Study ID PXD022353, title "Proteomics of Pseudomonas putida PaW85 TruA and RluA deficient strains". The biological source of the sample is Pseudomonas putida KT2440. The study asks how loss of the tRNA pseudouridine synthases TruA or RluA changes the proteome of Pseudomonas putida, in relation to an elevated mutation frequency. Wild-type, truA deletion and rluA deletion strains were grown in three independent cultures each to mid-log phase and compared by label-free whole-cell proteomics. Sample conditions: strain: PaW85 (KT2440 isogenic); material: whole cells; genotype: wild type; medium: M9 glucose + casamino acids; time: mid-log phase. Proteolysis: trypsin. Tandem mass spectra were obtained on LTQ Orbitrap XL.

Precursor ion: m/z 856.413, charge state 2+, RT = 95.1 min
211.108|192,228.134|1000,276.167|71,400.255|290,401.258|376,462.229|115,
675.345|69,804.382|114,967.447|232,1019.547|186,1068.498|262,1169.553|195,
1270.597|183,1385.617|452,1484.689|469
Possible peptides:
1. VQVDTTTYENVGETR: very strong
Modified residues: none; Elemental formula: C71H114N20O29; Explained intensity: 80%; Bond coverage: 10 of 14; Source protein: Outer membrane ferric siderophore receptor (PP_0861, Q88PI9); Organism: Pseudomonas putida
Peak annotations:
mz,ion
228.134,b(2)+
1484.689,y(13)+
1385.617,y(12)+
1068.498,y(9)+
967.447,y(8)+
1169.553,y(10)+
211.108,b(2)-NH3+
1270.597,y(11)+
462.229,y(4)+
804.382,y(7)+
276.167,y(2)+
675.345,y(6)+